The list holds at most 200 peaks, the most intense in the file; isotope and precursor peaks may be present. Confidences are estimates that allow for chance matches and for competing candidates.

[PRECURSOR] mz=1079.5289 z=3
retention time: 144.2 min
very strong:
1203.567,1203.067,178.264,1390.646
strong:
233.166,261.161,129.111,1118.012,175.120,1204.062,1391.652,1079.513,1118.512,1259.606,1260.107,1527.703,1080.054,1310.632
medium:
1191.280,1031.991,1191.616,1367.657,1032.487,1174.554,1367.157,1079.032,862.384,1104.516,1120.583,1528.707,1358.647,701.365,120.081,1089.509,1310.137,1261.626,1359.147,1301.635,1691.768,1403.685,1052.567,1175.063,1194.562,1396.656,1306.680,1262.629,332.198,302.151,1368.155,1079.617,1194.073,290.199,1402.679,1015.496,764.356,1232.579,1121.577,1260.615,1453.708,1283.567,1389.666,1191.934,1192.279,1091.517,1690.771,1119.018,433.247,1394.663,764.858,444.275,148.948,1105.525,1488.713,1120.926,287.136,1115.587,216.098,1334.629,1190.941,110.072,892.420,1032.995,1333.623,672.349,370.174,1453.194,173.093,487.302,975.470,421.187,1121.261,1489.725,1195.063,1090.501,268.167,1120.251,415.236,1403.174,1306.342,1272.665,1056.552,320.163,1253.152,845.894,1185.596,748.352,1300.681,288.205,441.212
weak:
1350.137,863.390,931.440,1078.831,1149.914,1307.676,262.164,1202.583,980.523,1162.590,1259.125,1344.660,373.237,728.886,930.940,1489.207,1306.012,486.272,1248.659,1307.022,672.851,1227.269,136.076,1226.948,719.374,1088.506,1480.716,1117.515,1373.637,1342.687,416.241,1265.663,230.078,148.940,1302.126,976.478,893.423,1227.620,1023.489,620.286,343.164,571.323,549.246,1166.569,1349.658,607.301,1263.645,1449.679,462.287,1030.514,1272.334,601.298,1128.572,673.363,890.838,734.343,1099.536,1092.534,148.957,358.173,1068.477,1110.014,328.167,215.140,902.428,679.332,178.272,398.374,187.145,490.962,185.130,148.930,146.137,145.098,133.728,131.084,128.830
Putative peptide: LFATANTIGLGDTTGLYHGTQQ(deam)INQAQMDR
Probability: 0.98
Chemical formula: C138H218N40O48S; Mass error: +2.5 ppm; Backbone bonds with an ion: 26 of 29; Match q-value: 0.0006
Peaks accounted for: 175.120 [y1]; 421.187 [y3]; 549.246 [y4]; 620.286 [y5]; 748.352 [y6]; 862.384 [y7]; 975.470 [y8]; 1104.516 [y9]; 1232.579 [y10]; 1333.623 [y11]; 1390.646 [y12]; 1527.703 [y13]; 764.356 [y13(2+)]; 1690.771 [y14]; 845.894 [y14(2+)]; 902.428 [y15(2+)]; 930.940 [y16(2+)]; 1031.991 [y18(2+)]; 1089.509 [y19(2+)]; 1118.012 [y20(2+)]; 1174.554 [y21(2+)]; 1203.067 [y22(2+)]; 1259.606 [y23(2+)]; 1310.137 [y24(2+)]; 1367.157 [y25(2+)]; 1402.679 [y26(2+)]; 1453.194 [y27(2+)]; 1488.713 [y28(2+)]; 261.161 [b2]; 332.198 [b3]; 433.247 [b4]; 719.374 [b7]; 1344.660 [b26(2+)]; 1194.073 [y22-H2O(2+)]; 1358.647 [y25-NH3(2+)]; 415.236 [b4-H2O]; 486.272 [b5-H2O]; 601.298 [b6-NH3]; 701.365 [b7-H2O]; 233.166 [a2]; 145.098 [int AT-CO]; 173.093 [int AT]; 187.145 [int TI-CO]; 215.140 [int TI]; 216.098 [int NT]; 287.136 [int TAN]; 302.151 [int FAT-H2O]; 320.163 [int FAT]; 343.164 [int GLGD]; 358.173 [int ATAN]; 110.072 [immonium H]; 120.081 [immonium F]; 136.076 [immonium Y]; 262.164 [b2 iso1]; 764.858 [y13(2+) iso1]; 863.390 [y7 iso1]; 931.440 [y16(2+) iso1]; 976.478 [y8 iso1]; 1032.487 [y18(2+) iso1]; 1032.995 [y18(2+) iso2]; 1105.525 [y9 iso1]; 1118.512 [y20(2+) iso1]; 1119.018 [y20(2+) iso2]; 1175.063 [y21(2+) iso1]; 1203.567 [y22(2+) iso1]; 1204.062 [y22(2+) iso2]; 1260.107 [y23(2+) iso1]; 1260.615 [y23(2+) iso2]; 1310.632 [y24(2+) iso1]; 1334.629 [y11 iso1]; 1359.147 [y25-NH3(2+) iso1]; 1367.657 [y25(2+) iso1]; 1368.155 [y25(2+) iso2]; 1391.652 [y12 iso1]; 1403.174 [y26(2+) iso1]; 1403.685 [y26(2+) iso2]; 1453.708 [y27(2+) iso1]; 1489.207 [y28(2+) iso1]; 1528.707 [y13 iso1]; 1691.768 [y14 iso1]

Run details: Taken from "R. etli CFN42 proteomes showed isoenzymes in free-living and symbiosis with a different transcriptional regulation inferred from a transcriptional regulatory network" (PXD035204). The biological source of the sample is Rhizobium etli CFN 42. Conditions of this sample: strain: CFN42; material: bacteroids from root nodules; setting: symbiosis with Phaseolus vulgaris; time: 18 days post-inoculation. The proteins had been digested by trypsin. Measured on LTQ (HCD).